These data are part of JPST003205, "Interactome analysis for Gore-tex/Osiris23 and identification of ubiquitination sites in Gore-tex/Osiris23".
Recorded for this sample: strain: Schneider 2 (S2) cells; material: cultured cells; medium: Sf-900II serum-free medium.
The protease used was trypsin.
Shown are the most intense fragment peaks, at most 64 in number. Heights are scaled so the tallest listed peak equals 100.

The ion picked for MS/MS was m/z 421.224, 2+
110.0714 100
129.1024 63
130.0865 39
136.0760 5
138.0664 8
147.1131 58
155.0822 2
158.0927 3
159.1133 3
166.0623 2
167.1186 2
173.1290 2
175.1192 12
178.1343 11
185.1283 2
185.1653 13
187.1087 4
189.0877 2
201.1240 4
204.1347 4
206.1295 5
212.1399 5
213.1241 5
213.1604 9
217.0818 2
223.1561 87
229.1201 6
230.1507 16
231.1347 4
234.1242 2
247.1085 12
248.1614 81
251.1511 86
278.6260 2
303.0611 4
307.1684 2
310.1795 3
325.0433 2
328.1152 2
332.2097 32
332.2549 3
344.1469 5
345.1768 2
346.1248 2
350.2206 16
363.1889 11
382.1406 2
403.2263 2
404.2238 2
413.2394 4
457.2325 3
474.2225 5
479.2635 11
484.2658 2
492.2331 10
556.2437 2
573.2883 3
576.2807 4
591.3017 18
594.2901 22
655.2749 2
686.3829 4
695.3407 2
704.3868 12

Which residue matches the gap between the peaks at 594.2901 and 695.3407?
Observed difference: 101.0506. Matching residue: threonine (T). Residue mass: 101.0477.

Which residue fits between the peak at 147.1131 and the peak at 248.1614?
The observed gap, 101.0483, agrees with the residue mass of threonine (T), 101.0477.

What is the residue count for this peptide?
Residues: 7.

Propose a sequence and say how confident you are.
HLVEDTK (99%)

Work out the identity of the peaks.
y1: 147.11
y2: 248.16
y3: 363.19
y4: 492.23
y5: 591.30
y6: 704.39
b2: 251.15
b3: 350.22
b4: 479.26
b5: 594.29
b6: 695.34
y1-H2O: 129.10
y1-NH3: 130.09
y2-H2O: 230.15
y2-NH3: 231.13
y3-H2O: 345.18
y4-H2O: 474.22
y5-H2O: 573.29
b3-H2O: 332.21
b5-H2O: 576.28
a2: 223.16
int. LV-CO: 185.17
int. DT-CO: 189.09
int. VE-CO: 201.12
int. LV: 213.16
int. DT: 217.08
int. VE: 229.12
int. EDT-H2O: 328.12
int. VED: 344.15
int. EDT: 346.12
int. LVED: 457.23
imm. H: 110.07

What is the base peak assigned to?
It is imm. H at m/z 110.0714: the immonium ion of histidine.